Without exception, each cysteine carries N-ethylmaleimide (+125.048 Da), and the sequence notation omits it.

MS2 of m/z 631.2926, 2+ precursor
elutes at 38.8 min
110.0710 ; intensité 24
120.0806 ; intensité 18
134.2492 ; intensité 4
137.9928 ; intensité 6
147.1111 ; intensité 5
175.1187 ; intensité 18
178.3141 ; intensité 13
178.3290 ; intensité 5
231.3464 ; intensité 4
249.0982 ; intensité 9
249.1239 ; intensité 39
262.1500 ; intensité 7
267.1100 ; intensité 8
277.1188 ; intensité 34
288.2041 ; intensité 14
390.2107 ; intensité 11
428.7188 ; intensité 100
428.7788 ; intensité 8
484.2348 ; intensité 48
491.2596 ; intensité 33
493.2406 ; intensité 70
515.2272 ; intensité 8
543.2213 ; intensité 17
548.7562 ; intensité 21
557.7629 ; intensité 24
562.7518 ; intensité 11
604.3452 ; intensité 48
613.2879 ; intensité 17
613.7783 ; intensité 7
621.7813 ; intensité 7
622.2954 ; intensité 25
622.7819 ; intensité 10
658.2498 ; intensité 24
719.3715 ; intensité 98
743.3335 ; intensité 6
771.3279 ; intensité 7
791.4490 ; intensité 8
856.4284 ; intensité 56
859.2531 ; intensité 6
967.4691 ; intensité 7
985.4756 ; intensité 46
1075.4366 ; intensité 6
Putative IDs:
* FEEHDLTQSR | firm
PTMs: none; Mass error: -2.2 ppm; Explained intensity: 87%
Annotated peaks:
175.12,y1
262.15,y2
390.21,y3
491.26,y4
604.35,y5
719.37,y6
856.43,y7
428.72,y7 2+
985.48,y8
493.24,y8 2+
557.76,y9 2+
277.12,b2
543.22,b4
658.25,b5
771.33,b6
967.47,y8-H2O
484.23,y8-H2O 2+
548.76,y9-H2O 2+
249.12,a2
515.23,a4
743.33,a6
622.30,prec-H2O 2+
622.78,prec-NH3 2+
249.10,int EH-H2O
267.11,int EH
110.07,imm(H)
120.08,imm(F)

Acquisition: Organisms in this study: Yarrowia lipolytica and Rhodotorula toruloides. Sample details: strain: IFO0880; material: cells; method: label-free data-dependent acquisition, Orbitrap Fusion Lumos. Proteolytic enzyme: trypsin. Fragmentation | HCD.